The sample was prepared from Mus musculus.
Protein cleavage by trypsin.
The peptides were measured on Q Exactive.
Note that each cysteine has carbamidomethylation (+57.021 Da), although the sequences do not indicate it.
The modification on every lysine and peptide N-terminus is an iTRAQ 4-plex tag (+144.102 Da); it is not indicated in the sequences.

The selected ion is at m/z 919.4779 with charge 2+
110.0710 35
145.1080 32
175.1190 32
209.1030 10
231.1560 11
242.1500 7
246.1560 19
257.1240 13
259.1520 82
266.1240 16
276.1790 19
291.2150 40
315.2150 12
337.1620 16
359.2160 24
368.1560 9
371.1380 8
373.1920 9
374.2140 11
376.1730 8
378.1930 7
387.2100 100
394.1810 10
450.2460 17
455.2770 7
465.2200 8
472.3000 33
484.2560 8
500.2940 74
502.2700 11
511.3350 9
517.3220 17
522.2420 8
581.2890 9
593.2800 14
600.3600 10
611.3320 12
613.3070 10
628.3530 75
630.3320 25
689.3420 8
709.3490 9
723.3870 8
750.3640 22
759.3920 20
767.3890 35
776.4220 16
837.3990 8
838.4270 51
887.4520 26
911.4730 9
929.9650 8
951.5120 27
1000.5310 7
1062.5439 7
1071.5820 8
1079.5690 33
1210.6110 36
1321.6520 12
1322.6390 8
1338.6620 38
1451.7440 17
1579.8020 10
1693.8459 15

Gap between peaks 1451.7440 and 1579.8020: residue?
Observed difference: 128.0580. Matching residue: glutamine (Q). Residue mass: 128.0586.

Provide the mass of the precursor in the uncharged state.
1836.941 Da [(m/z − 1.00728) × 2].

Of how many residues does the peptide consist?
Number of residues: 14.

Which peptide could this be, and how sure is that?
NQLQMQIAHQQQAR (high, 99%)

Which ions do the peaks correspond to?
  110.0710 H immonium
  145.1080 whole tag
  175.1190 y1
  209.1030 int(AH)
  231.1560 a1
  242.1500 int(QL)
  246.1560 y2
  257.1240 int(QQ)
  259.1520 b1
  266.1240 int(HQ)
  337.1620 int(AHQ)
  359.2160 a2
  373.1920 int(LQM)
  374.2140 y3
  387.2100 b2
  394.1810 int(HQQ)
  450.2460 int(QIAH)
  465.2200 int(AHQQ)
  472.3000 a3
  500.2940 b3
  502.2700 y4
  522.2420 int(HQQQ)
  600.3600 a4
  611.3320 b4-NH3
  613.3070 y5-NH3
  628.3530 b4
  630.3320 y5
  750.3640 y6-NH3
  759.3920 b5
  767.3890 y6
  838.4270 y7
  887.4520 b6
  951.5120 y8
  1000.5310 b7
  1062.5439 y9-NH3
  1071.5820 b8
  1079.5690 y9
  1210.6110 y10
  1321.6520 y11-NH3
  1338.6620 y11
  1451.7440 y12
  1579.8020 y13

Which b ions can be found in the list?
b1, b2, b3, b4, b5, b6, b7 and b8.

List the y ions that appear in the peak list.
y1, y2, y3, y4, y5, y6, y7, y8, y9, y10, y11, y12 and y13.

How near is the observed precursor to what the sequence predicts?
Error -4.7 ppm vs. calculated m/z 919.4822.

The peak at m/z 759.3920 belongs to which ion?
The annotation at m/z 759.3920 is b5, which stands for the first 5 residues (NQLQM), charge 1+.